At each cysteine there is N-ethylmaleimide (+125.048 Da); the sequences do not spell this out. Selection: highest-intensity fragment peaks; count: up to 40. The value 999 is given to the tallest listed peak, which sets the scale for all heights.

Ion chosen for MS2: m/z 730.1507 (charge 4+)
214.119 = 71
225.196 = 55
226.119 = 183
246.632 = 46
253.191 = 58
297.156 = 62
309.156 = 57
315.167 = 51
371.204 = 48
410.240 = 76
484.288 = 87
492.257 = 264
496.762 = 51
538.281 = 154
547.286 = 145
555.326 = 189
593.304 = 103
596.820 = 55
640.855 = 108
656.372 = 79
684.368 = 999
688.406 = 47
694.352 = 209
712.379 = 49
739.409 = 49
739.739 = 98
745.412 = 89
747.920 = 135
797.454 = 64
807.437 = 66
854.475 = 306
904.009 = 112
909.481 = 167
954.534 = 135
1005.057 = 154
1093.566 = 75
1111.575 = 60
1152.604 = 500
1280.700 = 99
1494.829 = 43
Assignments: 492.257 is y4 | 246.632 is y4++ | 593.304 is y5 +T | 297.156 is y5++ | 694.352 is y6 +T | 807.437 is y7 +L | 1152.604 is y10 +PTF | 1280.700 is y11 +K | 640.855 is y11++ | 1494.829 is y13 +TI | 747.920 is y13++ | 797.454 is y14++ +V | 854.475 is y15++ +N | 904.009 is y16++ +V | 954.534 is y17++ +T | 1005.057 is y18++ +T | 745.412 is y20+++ +PQ | 371.204 is b3 +RVD | 484.288 is b4 +L | 555.326 is b5 +A | 684.368 is b6 +E | 909.481 is b8 +PQ | 1111.575 is b10 +TT | 712.379 is b13++ +VNV | 739.409 is y13-NH3++ | 496.762 is b9-H2O++ | 1093.566 is b10-H2O | 547.286 is b10-H2O++ | 596.820 is b11-H2O++ | 656.372 is a6 | 214.119 is VN internal | 226.119 is PQ internal | 315.167 is TVN internal
Ranking:
- RVDLAEPQTTVNVTIKPTFLTTPYGR: confident
PTMs: none; Share of listed intensity explained: 90%; Bond coverage: 16 of 25; Source protein: TEP1-F (Tep4, M9PDR0); Organism: Drosophila melanogaster; Measured neutral mass: 2916.574 Da; Residues whose order the peaks leave open: R1-D3, P7-Q8, T14-I15, P17-F19, P23-R26

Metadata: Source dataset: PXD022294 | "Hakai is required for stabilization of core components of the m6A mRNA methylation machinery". Sample from Drosophila melanogaster. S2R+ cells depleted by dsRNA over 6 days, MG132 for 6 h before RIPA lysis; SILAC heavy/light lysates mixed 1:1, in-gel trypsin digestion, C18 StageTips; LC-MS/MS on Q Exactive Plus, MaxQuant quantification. Recorded for this sample: strain: S2R+; material: cells; genotype: control knockdown (lacZ dsRNA). The peptides come from proteins digested with trypsin. For these measurements the instrument was Q Exactive Plus and fragmentation was done by HCD.